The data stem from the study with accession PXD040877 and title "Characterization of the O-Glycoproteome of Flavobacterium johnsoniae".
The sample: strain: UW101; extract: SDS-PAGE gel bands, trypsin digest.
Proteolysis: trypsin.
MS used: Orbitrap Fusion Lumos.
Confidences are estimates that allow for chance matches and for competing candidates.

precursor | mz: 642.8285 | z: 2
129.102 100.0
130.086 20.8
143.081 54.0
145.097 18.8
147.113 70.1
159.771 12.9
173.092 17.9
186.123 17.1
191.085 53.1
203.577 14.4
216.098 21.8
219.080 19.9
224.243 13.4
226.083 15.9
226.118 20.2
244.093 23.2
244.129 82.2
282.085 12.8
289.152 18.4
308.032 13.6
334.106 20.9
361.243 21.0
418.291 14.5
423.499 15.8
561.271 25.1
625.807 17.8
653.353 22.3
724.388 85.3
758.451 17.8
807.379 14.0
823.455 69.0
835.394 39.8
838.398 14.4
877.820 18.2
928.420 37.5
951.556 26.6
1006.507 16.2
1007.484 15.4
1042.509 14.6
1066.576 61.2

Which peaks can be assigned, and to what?
129.102 -> y1-H2O | 724.388 -> y6 | 244.129 -> DK internal | 147.113 -> y1 | 823.455 -> y7 | 1066.576 -> y9 | 191.085 -> a2 | 951.556 -> y8 | 561.271 -> b5 | 653.353 -> y5 | 361.243 -> y3 | 334.106 -> b3 | 130.086 -> y1-NH3 | 219.080 -> b2

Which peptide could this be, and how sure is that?
SMDKVAYETLK
Chance of being right: 0.99
Close rivals: -

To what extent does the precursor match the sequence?
Against the calculated m/z of 642.8288, the error is -0.5 ppm.